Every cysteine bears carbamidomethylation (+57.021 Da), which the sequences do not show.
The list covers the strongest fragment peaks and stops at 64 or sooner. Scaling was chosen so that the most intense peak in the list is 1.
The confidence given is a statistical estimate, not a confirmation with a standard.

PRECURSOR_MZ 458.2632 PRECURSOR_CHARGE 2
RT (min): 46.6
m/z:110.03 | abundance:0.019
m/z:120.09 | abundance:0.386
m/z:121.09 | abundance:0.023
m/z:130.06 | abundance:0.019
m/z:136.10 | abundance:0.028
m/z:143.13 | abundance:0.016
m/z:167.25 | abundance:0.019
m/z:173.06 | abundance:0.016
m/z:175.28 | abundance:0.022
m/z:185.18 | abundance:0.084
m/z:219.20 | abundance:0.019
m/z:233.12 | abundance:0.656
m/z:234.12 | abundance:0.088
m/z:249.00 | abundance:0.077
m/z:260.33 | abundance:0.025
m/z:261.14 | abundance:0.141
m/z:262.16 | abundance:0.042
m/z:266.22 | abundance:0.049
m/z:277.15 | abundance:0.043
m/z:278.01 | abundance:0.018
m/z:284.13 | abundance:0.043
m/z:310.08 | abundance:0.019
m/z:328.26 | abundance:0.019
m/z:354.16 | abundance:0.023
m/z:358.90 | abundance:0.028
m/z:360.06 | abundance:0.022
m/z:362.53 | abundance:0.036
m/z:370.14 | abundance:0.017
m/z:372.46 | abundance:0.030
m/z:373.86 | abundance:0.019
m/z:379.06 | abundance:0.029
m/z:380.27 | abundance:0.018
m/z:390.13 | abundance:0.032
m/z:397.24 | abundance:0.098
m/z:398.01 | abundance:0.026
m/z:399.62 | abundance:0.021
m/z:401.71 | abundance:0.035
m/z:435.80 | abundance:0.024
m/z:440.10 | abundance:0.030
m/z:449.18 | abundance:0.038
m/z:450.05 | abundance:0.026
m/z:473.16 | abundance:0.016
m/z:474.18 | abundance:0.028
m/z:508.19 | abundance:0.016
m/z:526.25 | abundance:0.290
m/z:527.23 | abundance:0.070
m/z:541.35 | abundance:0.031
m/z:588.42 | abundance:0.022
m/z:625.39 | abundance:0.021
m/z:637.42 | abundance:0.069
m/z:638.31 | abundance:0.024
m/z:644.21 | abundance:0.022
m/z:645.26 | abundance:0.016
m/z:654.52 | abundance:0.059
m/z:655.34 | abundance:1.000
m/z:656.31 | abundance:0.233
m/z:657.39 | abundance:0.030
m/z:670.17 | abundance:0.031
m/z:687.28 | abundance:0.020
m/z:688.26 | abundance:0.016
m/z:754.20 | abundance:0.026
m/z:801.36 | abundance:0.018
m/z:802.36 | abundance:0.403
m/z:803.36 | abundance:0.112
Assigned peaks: 120.09 is immonium F, 185.18 is y1, 233.12 is a2, 261.14 is b2, 266.22 is y2-18, 284.13 is y2, 390.13 is b3, 397.24 is y3, 401.71 is y6^2, 449.18 is parent-18^2, 526.25 is y4, 527.23 is y4 M+1, 655.34 is y5, 656.31 is y5 M+1, 802.36 is y6, 803.36 is y6 M+1
Interpretation: LFEELVR(+10) [99%]
Modifications: a heavy SILAC label on R7; Formula: C36[13C]6H68N6[15N]4O12; Calculated monoisotopic mass: 914.5101 Da; Mass error: +1.9 ppm; Matched intensity: 73%; Cleavages seen: 6 of 6; Protein match: Multifunctional fusion protein (PKM, A0A8D0Y5R0); Location: 1000-1006; Protein's organism: Sus scrofa; Residues the ladder does not order: none

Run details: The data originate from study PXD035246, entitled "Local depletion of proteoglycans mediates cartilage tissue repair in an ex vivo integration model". Taxonomy: Sus scrofa domesticus. Digestion of the proteins employed trypsin. How were the spectra acquired? On Orbitrap Fusion Lumos, using HCD. Fragment masses are of low resolution, good to about 0.5 m/z.